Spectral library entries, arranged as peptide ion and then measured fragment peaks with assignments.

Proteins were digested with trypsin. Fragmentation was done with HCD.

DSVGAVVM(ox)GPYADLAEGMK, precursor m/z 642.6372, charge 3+
101.07/18 [internal-GA-28]
102.06/14 [Imm-E]
104.05/12 [Imm-M]
110.07/45
113.07/18
120.08/40
127.09/21 [internal-GP-28]
129.07/10 [internal-GA]
129.10/35 [y1-18]
130.05/16
130.09/21 [y1-17]
136.08/55 [Imm-Y]
143.12/20 [internal-AV-28]
147.11/37 [y1]
155.08/16 [internal-GP]
156.08/12
157.06/10
157.10/11 [internal-VG]
157.13/11
159.11/14 [internal-SV-28]
166.09/41
171.11/10 [internal-AV]
171.15/12
173.13/11
175.07/59 [a2]
175.12/16
183.11/25
183.15/16
185.06/15 [b2-18]
187.11/10 [internal-SV]
201.12/11
203.07/52 [b2]
205.06/17 [internal-M(ox)G]
227.28/12
228.13/69 [internal-VGA]
233.13/24
247.11/20 [internal-VM(ox)]
256.13/14
278.15/10 [y2]
284.12/47 [b3-18]
299.21/15
304.13/10 [internal-VM(ox)G]
327.20/24 [internal-VGAV]
335.18/34 [y3]
359.16/11 [b4]
375.17/15
412.18/11 [b5-18]
430.19/18 [b5]
464.22/27 [y4]
474.24/12
511.25/11 [b6-18]
529.26/13 [b6]
535.26/38 [y5]
547.76/22 [y10^2]
617.79/13
648.34/38 [y6]
763.37/55 [y7]
780.89/10
834.40/64 [y8]
997.47/32 [y9]
1094.52/45 [y10]
1151.54/100 [y11]
1234.58/20 [y12-64]
1298.58/25 [y12]
Confidence in the match: secure, 99%

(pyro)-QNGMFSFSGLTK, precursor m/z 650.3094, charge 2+
104.05/22 [Imm-M]
110.07/3
120.08/24 [Imm-F]
129.10/9 [y1-18]
130.09/12 [y1-17]
136.08/4
147.11/18 [y1]
171.11/2 [internal-GL]
172.07/2 [internal-NG]
207.11/3 [internal-FS-28]
209.06/25 [b2-17]
226.08/27 [b2]
227.28/12
230.15/5 [y2-18]
235.11/5 [internal-FS]
238.08/2
248.16/24 [y2]
251.12/3
258.14/3 [internal-SGL]
265.09/3 [b3-18]
266.08/17 [b3-17]
272.16/2 [internal-GLT]
274.12/2 [internal-FSG-18]
283.10/100 [b3]
292.13/3 [internal-FSG]
298.14/2
303.17/2
316.15/2
317.22/3
321.12/13
338.15/12
341.18/2
343.23/2 [y3-18]
361.15/4
361.24/4 [y3]
364.17/2
386.15/2 [a4]
388.26/3
397.12/5 [b4-17]
400.26/2 [y4-18]
405.21/2 [internal-FSGL]
414.15/11 [b4]
418.27/12 [y4]
434.05/2
464.25/3
474.23/3
503.28/2
505.30/18 [y5]
539.19/2
557.20/2
575.28/3
603.79/2
611.32/3
630.24/2 [b6-18]
634.36/2 [y6-18]
652.37/18 [y6]
721.39/3 [y7-18]
739.40/36 [y7]
829.92/2
868.46/6 [y8-18]
886.47/33 [y8]
999.52/2
1017.51/5 [y9]
1074.53/7 [y10]
Confidence in the match: secure, 99%

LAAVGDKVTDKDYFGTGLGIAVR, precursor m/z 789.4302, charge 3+
101.07/6
104.05/6
110.07/18
120.08/23 [Imm-F]
129.10/32
136.06/5
136.08/25 [Imm-Y]
143.12/20 [internal-AV-28]
147.11/7
157.13/38 [a2]
169.13/5
171.11/9 [internal-AV]
175.12/22 [y1]
185.13/72 [b2]
197.13/7
211.14/7
217.14/5
226.12/6
242.15/6 [internal-AAV]
244.13/6 [internal-DK]
251.10/5
256.17/57 [b3]
283.14/10
301.15/5 [internal-GDK]
327.24/12 [a4]
345.22/8 [y3]
355.23/5 [b4]
400.22/12 [internal-VGDK]
515.33/22 [y5]
570.33/5
607.33/12 [b12^2]
616.29/7
628.41/11 [y6]
647.80/9
674.86/8
685.44/39 [y7]
744.39/6
748.39/6
751.73/5 [y22^3]
754.45/7 [b8]
783.43/5 [prec-18^3]
786.48/24 [y8]
806.92/5 [y15^2]
825.50/6 [y9-18]
841.41/8
843.51/100 [y9]
856.45/6 [y16^2]
859.42/6
920.50/11 [y17^2]
970.52/5 [b10]
978.01/6 [y18^2]
990.57/54 [y10]
997.53/7 [y19-18^2]
1006.53/33 [y19^2]
1022.48/9
1056.06/11 [y20^2]
1091.58/16 [y21^2]
1127.10/7 [y22^2]
1153.64/27 [y11]
1169.54/8
1268.66/26 [y12]
1396.76/10 [y13]
1511.79/8 [y14]
1612.83/15 [y15]
Confidence in the match: secure, 99%

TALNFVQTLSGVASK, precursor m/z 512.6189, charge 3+
101.07/54 [Imm-Q]
110.07/10
120.08/79 [Imm-F]
129.10/26 [y1-18]
130.09/7 [y1-17]
136.08/11
145.10/85 [a2]
147.11/21 [y1]
157.13/8
159.09/5
173.09/56 [b2]
173.13/5 [internal-LS-28]
183.11/11 [internal-LS-18]
185.09/6
187.14/18
200.14/5 [internal-LN-28]
201.12/5 [internal-LS]
212.10/11 [internal-QT-18]
216.13/12 [y2-18]
219.15/10 [internal-FV-28]
227.27/9
228.13/50 [internal-LN]
230.11/7 [internal-QT]
234.12/24 [internal-NF-28]
234.15/43 [y2]
244.13/20 [internal-SGV]
247.14/6 [internal-FV]
262.12/21 [internal-NF]
286.18/9 [b3]
287.17/6 [y3-18]
299.17/9 [internal-ALN]
305.18/47 [y3]
315.17/12 [internal-SGVA]
327.17/6
329.18/5 [internal-VQT]
330.18/6
361.19/11 [internal-NFV]
375.20/23 [internal-LNF]
400.22/23 [b4]
404.25/7 [y4]
416.19/10
429.25/5
434.20/10
436.75/11 [y9-18^2]
446.24/4 [internal-ALNF]
452.21/5
461.27/38 [y5]
502.27/9
519.29/11 [a5]
529.28/10 [b5-18]
530.26/11 [b5-17]
530.30/5 [y6-18]
547.29/42 [b5]
548.30/100 [y6]
629.33/7 [b6-17]
646.36/9 [b6]
661.39/36 [y7]
744.42/5 [y8-18]
762.44/38 [y8]
855.46/15
872.49/16 [y9-18]
873.47/20 [y9-17]
890.49/19 [y9]
971.55/9 [y10-18]
Confidence in the match: secure, 99%